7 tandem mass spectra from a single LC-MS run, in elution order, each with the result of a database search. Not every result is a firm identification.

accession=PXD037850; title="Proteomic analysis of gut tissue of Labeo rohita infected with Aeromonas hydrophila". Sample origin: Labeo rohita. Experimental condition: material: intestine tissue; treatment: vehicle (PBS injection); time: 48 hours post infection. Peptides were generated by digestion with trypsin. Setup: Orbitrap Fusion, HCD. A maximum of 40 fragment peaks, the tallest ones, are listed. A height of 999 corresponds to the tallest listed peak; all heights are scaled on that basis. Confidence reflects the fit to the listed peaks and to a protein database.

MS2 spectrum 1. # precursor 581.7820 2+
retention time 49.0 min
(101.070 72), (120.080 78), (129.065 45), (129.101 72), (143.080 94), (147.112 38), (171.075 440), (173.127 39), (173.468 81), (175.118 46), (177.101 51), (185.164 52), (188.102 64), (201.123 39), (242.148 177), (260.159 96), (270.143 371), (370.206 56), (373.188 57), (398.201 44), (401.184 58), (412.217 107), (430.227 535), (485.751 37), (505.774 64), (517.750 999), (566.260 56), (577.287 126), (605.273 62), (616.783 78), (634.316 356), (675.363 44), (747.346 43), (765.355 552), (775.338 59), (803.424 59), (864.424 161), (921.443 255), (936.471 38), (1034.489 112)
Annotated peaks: a2 (101.070), immonium F (120.080), b2 (129.065), y1-H2O (129.101), internal-P[Oxidation]G-CO (143.080), y1 (147.112), internal-P[Oxidation]G (171.075), y2-H2O (242.148), y2 (260.159), internal-P[Oxidation]GV (270.143), a5 (370.206), b5 (398.201), internal-P[Oxidation]GVM (401.184), y4-H2O (412.217), y4 (430.227), y10 2+ (517.750), internal-P[Oxidation]GVMGF (605.273), y6 (634.316), y7 (765.355), y8 (864.424), y9 (921.443), y10 (1034.489)
Candidate: GAP[Oxidation]GVMGFP[Oxidation]GP[Oxidation]K - 75%

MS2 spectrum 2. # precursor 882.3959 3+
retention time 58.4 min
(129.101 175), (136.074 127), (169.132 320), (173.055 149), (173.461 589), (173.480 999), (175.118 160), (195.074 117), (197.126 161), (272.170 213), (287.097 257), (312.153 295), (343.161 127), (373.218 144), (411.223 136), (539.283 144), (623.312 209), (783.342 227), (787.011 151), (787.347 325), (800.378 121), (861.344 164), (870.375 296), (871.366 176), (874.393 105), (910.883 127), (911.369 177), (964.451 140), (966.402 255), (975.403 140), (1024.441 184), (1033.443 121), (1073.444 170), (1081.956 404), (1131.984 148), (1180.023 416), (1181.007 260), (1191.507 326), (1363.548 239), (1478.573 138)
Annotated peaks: immonium Y (136.074), b2 (173.055), y1 (175.118), y2 (272.170), b3 (287.097), internal-PVD (312.153), internal-DVQ (343.161), y3 (373.218), internal-PVDV (411.223), internal-PVDVQ (539.283), y5 (623.312), y6 (783.342), y7 (870.375), y8 (1033.443), y10 (1191.507), y12 (1363.548)
Candidate: DGNPVDVQVKDNGN[Deamidated]GTYSC[Carbamidomethyl]SYTPR isolated at M+1 - 70%; or DGNPVDVQVKDN[Deamidated]GNGTYSC[Carbamidomethyl]SYTPR isolated at M+1 - 10%; or DGNPVDVQVKDNGNGTYSC[Carbamidomethyl]SYTPR isolated at M+2 - 5%
A deamidated peptide is hard to tell from a heavier isotope of the unmodified one.

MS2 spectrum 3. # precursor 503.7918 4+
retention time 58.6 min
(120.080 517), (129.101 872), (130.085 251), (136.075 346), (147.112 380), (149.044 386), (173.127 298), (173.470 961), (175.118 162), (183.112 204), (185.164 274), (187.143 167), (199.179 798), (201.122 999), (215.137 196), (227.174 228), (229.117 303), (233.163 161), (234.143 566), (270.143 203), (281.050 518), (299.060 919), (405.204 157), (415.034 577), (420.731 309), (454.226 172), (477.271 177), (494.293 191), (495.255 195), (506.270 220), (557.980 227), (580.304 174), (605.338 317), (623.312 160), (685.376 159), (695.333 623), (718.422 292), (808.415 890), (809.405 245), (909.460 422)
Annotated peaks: y1-H2O (129.101), y1-NH3 (130.085), immonium Y (136.075), y1 (147.112), a2 (199.179), b2 (227.174), y2 (234.143), y7 2+ (405.204), y15 3+ (557.980), y7 (809.405)
Candidate: LINPLGIKPEKPYTVN[Deamidated]SK - 60%; or LIN[Deamidated]PLGIKPEKPYTVNSK - 20%
Positional isomers that this scan does not fully resolve.

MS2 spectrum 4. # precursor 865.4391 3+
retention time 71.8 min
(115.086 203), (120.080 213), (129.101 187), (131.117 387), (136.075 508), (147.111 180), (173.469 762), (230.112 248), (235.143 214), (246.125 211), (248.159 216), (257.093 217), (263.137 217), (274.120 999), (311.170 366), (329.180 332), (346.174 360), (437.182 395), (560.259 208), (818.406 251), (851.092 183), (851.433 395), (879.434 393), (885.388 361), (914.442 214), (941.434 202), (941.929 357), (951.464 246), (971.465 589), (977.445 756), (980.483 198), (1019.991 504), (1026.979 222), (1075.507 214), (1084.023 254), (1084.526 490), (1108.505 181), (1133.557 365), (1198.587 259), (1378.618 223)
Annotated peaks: a1 (115.086), immonium F (120.080), y1-H2O (129.101), immonium Y (136.075), y1 (147.111), b2 (230.112), y2 (248.159), b3-H2O (311.170), b3 (329.180), y16 2+ (951.464), y17 2+ (1019.991), y18-NH3 2+ (1075.507), y18 2+ (1084.023), y18 2+ isotope (1084.526), y19 2+ (1133.557)
Candidate: [Carbamyl]-VSVVQHSERPSPSFFLNTYQTK - 25%

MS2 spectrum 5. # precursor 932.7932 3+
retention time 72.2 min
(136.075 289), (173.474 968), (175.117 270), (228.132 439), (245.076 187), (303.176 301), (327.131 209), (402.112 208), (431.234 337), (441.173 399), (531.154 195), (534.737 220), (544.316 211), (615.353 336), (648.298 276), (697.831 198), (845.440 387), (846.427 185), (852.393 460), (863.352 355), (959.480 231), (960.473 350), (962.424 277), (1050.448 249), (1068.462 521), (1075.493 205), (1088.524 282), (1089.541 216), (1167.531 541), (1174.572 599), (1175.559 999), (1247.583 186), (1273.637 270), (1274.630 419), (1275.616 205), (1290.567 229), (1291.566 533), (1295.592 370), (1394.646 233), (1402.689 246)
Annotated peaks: y1 (175.117), internal-VQ (228.132), y3 (303.176), y4 (431.234), b9 2+ (534.737), y5 (544.316), y6 (615.353), b11 2+ (648.298), b12 2+ (697.831), y8 (845.440), b7 (852.393), y9 (960.473), b9-H2O (1050.448), b9 (1068.462), y10 (1088.524), b10 (1167.531), y11 (1175.559), b22 2+ (1247.583), y12 (1274.630), b11 (1295.592), b12 (1394.646), y13 (1402.689)
Candidate: AWHESQISEVQVQVSQN[Deamidated]TEALQGAR - 90%; or AWHESQISEVQVQVSQ[Deamidated]NTEALQGAR - 5%
Positional isomers that this scan does not fully resolve.
Error: +3.7 ppm
Matched intensity: 58%
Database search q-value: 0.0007
Order taken from the database: A1-I7, S8-E9, T18-E19, G23-A24

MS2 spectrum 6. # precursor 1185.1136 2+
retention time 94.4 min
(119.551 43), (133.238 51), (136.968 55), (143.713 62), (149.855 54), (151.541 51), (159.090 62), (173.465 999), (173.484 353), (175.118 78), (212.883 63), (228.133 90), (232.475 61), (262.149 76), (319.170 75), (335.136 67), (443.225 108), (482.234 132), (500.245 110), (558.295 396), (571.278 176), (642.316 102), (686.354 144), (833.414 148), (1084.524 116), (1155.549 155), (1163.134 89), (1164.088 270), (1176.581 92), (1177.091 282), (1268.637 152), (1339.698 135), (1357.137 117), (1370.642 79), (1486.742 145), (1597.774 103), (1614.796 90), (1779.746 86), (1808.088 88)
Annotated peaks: y1 (175.118), b2 (228.133), y2 (262.149), y3 (319.170), b4 (443.225), b5-H2O (482.234), b5 (500.245), y6 (558.295), b6 (571.278), b7 (642.316), y7 (686.354), y8 (833.414), y10 (1084.524), y11 (1155.549), precursor-NH3 2+ (1176.581), y12 (1268.637), y13 (1339.698), y14 (1486.742), y15-NH3 (1597.774), y15 (1614.796)
Candidate: [Carbamyl]-ALNTGAALQFALANHFQPAAGSR - 90%
Error: +3.8 ppm
Matched intensity: 47%
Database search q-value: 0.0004
Order taken from the database: A1-L2, N3-T4, N14-H15, P18-A20

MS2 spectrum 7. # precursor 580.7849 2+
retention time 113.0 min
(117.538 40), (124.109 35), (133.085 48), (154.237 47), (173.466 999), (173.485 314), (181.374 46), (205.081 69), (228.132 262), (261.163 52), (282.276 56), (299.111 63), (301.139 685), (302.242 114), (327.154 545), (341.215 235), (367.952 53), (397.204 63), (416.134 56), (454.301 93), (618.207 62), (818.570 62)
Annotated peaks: y2 (205.081), b2 (228.132), b3 (341.215), y5-H2O (416.134), b4 (454.301)
Candidate: [Carbamyl]-ALLLLC[Carbamidomethyl]GGDDA - 35%